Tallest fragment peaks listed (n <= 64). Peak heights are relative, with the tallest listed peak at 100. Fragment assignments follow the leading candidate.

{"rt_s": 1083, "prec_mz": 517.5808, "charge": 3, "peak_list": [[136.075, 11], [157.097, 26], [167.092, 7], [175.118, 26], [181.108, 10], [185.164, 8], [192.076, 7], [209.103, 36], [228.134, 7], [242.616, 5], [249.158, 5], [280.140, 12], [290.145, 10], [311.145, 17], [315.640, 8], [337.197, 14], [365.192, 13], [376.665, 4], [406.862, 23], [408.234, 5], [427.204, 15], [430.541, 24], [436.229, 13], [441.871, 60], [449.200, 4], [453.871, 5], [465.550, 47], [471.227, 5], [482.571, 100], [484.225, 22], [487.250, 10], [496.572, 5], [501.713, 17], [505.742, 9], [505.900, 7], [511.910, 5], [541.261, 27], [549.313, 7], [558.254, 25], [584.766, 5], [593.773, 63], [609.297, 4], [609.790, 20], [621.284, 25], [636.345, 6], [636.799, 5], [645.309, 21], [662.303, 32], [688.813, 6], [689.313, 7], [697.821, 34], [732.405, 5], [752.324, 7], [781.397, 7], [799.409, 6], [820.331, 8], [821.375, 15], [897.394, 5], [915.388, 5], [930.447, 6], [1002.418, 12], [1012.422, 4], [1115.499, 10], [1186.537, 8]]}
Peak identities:
mz,ion
175.118,y1 +R
290.145,y2 +D
484.225,y3 +H(cam)
242.616,y3^2+
621.284,y4 +H
311.145,y4^2+
752.324,y5 +M
376.665,y5^2+
915.388,y6 +Y
1002.418,y7 +S
501.713,y7^2+
1115.499,y8 +L
558.254,y8^2+
1186.537,y9 +A
593.773,y9^2+
662.303,y10^2+ +H
441.871,y10^3+
697.821,y11^2+ +A
465.550,y11^3+
157.097,b2 +GV
228.134,b3 +A
365.192,b4 +H
436.229,b5 +A
549.313,b6 +L
636.345,b7 +S
799.409,b8 +Y
930.447,b9 +M
688.813,b12^2+ +HH(cam)D
584.766,y9-H2O^2+
689.313,y11-NH3^2+
781.397,b8-H2O
337.197,a4
408.234,a5
181.108,int AH-CO
209.103,int AH
280.140,int AHA
136.075,Imm-Y
Proposed peptide: GVAHALSYMHH(cam)DR
Reliability: 55%
Next best: GVAHALSYMH(cam)HDR, probability 15%; something unlisted, probability 30%
The doubt is over which residue is modified.

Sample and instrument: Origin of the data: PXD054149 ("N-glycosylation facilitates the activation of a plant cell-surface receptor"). The origin of the sample is Arabidopsis thaliana. Conditions of this sample: material: seedlings, MIK2-HA gel band; genotype: 35S::MIK2-HA overexpression; time: 2 weeks; medium: 1/2 MS plates; extract: anti-HA immunoprecipitation, in-gel trypsin digest. Digestion: trypsin. Instrument and fragmentation method: Orbitrap Fusion Lumos, HCD.